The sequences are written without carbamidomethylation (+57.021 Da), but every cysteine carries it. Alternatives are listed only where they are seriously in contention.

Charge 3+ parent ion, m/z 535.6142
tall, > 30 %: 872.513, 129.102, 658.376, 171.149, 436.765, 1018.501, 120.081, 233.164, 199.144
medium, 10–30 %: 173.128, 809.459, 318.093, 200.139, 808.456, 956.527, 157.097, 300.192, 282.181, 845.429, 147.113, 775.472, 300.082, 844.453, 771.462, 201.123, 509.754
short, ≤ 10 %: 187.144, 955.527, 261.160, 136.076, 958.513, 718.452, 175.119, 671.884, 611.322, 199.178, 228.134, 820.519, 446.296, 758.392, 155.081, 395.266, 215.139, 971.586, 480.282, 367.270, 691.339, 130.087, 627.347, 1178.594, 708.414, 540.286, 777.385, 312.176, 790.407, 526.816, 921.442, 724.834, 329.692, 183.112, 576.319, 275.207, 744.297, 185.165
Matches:
* NLAQGYLSFAVEHR - 0.90
Calculated monoisotopic mass: 1603.8107 Da; Mass error: +6.3 ppm; Explained intensity: 13%; Measured neutral mass: 1603.821 Da
Assigned peaks:
y(1): 175.119
y(2): 312.176
y(4): 540.286
y(5): 611.322
y(6): 758.392
y(7): 845.429
y(8): 958.513
y(10): 1178.594
b(2): 228.134
a(2): 200.139
Imm-F: 120.081
Imm-Y: 136.076
Probable co-eluting peptide: VVTIPDVSIK, 2+, precursor 535.83. Ions: y(1) 147.113, b(2) 199.144, b(3) 300.192, y(4) 446.296, y(6) 658.376, y(7) 771.462, y(8) 872.513

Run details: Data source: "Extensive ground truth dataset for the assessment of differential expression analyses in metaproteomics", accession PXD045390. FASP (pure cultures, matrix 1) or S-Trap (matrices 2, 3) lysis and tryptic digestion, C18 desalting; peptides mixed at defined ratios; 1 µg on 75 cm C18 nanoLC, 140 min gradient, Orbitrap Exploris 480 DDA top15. Protease for the digest: trypsin. For these measurements the instrument was Orbitrap Exploris 480 and fragmentation was done by HCD.